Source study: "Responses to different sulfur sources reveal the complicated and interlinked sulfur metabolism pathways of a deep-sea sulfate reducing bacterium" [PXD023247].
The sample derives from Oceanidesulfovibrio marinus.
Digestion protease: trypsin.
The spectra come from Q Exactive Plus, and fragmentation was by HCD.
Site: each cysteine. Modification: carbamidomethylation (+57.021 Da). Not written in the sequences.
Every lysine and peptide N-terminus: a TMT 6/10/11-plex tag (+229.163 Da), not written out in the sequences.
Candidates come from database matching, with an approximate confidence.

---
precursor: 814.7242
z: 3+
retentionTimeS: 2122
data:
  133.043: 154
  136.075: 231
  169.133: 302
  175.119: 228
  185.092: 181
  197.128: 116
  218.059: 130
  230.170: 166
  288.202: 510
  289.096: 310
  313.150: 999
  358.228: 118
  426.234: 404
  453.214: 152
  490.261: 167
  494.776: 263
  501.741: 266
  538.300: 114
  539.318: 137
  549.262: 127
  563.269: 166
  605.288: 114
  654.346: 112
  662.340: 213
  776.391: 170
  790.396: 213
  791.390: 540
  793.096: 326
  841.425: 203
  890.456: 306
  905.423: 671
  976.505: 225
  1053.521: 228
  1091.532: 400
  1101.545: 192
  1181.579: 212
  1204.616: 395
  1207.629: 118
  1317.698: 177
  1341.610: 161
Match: GEM[+15.9949]VQDPVCGAYVSVDSDIR
Certainty: 99%
Modifications: oxidation on M3
Monoisotopic mass: 2441.1406 Da
Precursor error: +4.2 ppm
Cleavages seen: 13 of 19
Source protein: Transcriptional regulator (DQK91_06235, A0A6P1ZJ36)
Measured neutral mass: 2441.151 Da
Identified fragments: 133.043 (imm. C(cam)) | 136.075 (imm. Y) | 169.133 (int(PV-28)) | 175.119 (y1) | 197.128 (int(PV)) | 218.059 (int(CG)) | 230.170 (cleaved tag) | 288.202 (y2) | 289.096 (int(CGA)) | 490.261 (y4) | 563.269 (b3) | 605.288 (y5) | 662.340 (b4) | 790.396 (b5) | 791.390 (y7) | 841.425 (b6-64) | 890.456 (y8) | 905.423 (b6) | 1053.521 (y9) | 1101.545 (b8) | 1181.579 (y11) | 1341.610 (y12)